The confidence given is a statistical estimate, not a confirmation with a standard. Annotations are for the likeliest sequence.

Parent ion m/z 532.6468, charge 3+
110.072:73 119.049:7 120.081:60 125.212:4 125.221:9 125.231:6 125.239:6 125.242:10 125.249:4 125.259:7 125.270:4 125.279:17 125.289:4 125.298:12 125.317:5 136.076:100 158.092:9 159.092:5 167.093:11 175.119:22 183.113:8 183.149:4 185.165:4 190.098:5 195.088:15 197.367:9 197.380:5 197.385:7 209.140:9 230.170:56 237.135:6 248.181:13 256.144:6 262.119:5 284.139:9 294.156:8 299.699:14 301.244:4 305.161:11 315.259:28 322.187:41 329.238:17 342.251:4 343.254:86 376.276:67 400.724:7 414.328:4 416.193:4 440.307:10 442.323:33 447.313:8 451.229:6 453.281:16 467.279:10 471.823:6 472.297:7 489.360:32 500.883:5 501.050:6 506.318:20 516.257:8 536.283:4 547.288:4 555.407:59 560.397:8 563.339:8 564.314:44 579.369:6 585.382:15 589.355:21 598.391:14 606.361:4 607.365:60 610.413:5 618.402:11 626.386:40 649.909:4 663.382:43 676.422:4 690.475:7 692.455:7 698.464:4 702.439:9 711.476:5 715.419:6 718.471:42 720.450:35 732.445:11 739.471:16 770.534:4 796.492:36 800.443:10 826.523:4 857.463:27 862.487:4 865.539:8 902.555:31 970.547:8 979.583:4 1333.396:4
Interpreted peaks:
110.072: Imm-H
120.081: Imm-F
158.092: y1-NH3
159.092: Imm-W
175.119: y1
230.170: tag ion
294.156: int(GHV)
305.161: y2-NH3
315.259: a1
322.187: y2
343.254: b1
400.724: y6++
440.307: b2
451.229: y3
467.279: b6++
547.288: y4-NH3
564.314: y4
598.391: a3
626.386: b3
663.382: y5
711.476: a4
739.471: b4
796.492: b5
800.443: y6
857.463: y7
970.547: y8
Proposed sequence: [TMT6plex]-IPWLGHVLEFR, high, 99%
Monoisotopic mass: 1594.9187 Da
Precursor error: -0.1 ppm
Bonds covered: 10 of 10
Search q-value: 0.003
Protein: 7-alpha-hydroxycholest-4-en-3-one 12-alpha-hydroxylase-like (LOC115549671, A0A8C4ZS55)
Species: Gadus morhua
Neutral mass: 1594.919 Da
Termini: one end was not made by the enzyme

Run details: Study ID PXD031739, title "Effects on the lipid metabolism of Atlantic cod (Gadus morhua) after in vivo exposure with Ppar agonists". Origin (species): Gadus morhua. Experimental condition: material: liver. Digested with trypsin. Measured on Q Exactive (HCD).